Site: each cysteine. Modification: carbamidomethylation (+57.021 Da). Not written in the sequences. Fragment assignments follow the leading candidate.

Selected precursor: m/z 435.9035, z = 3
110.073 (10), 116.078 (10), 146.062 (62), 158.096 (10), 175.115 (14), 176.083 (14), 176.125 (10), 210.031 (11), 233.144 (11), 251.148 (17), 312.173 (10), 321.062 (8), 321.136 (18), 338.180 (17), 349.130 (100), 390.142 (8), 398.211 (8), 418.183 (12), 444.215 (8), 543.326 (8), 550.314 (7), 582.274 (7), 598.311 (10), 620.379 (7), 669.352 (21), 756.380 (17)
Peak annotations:
  110.073 imm. H
  158.096 y(1)-NH3+
  233.144 b(2)-H2O+
  251.148 b(2)+
  312.173 y(2)+
  338.180 b(3)+
  398.211 y(11)+++
  598.311 y(5)+
  669.352 y(6)+
  756.380 y(7)+
Suggested sequence: LHSLVSAGQTHR 99%
Theoretical neutral mass: 1304.6949 Da | Error: -4.8 ppm | Observed mass: 1304.689 Da | Stretches of unproven order: L4-V5, G8-T10, H11-R12

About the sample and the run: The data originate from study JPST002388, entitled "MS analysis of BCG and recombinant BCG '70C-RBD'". Sample conditions: organism: Mycobacterium bovis BCG; medium: Sauton medium; extract: SDS-PAGE gel band, in-gel trypsin digest. The peptides result from digestion with trypsin. Run on TripleTOF 5600.